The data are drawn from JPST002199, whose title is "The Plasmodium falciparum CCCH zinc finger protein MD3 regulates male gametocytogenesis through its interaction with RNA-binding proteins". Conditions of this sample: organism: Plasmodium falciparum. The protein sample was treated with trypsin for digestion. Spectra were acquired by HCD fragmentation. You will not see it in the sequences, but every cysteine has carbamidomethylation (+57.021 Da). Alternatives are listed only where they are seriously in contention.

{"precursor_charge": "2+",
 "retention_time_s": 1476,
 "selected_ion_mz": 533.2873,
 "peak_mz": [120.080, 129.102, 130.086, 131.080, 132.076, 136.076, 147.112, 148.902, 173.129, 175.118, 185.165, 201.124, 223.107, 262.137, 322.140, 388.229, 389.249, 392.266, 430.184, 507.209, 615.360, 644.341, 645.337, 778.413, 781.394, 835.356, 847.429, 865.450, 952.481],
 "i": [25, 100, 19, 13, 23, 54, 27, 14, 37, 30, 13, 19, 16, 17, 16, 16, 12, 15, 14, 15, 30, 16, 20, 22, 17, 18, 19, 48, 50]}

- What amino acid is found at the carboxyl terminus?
  Residue: arginine (R).

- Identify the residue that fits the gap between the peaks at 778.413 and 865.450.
  Gap of 87.037 observed, consistent with residue mass 87.032 for serine (S).

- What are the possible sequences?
  LSSYNINVR, 0.99

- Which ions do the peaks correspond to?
  y1 = 175.118, y3 = 388.229, y5 = 615.360, y6 = 778.413, y7 = 865.450, y8 = 952.481, b2 = 201.124, a2 = 173.129, imm(Y) = 136.076

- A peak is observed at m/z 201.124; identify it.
  What appears at m/z 201.124 is b2, namely the first 2 residues (LS), charge 1+.

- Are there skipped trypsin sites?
  No, none.